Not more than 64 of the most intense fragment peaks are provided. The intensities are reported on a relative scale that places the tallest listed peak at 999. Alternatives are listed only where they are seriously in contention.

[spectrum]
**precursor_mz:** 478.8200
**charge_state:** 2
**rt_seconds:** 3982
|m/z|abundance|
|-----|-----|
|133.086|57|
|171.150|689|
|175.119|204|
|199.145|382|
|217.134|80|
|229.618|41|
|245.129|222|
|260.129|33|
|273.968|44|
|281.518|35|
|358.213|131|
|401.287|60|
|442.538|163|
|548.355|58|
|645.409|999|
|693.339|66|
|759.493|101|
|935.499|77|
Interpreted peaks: y5 (645.409); a2 (171.150); b2 (199.145); int(PF) (245.129); y1 (175.119); int(IPF) (358.213); int(PF-CO) (217.134); y3 (401.287); y4 (548.355)
Peptide call: VVIPFILR
Est. probability: 99%
Share of listed intensity explained: 82%; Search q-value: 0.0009

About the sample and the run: Experimental condition: material: cell pellet. The protease used was trypsin. Source instrument: Q Exactive.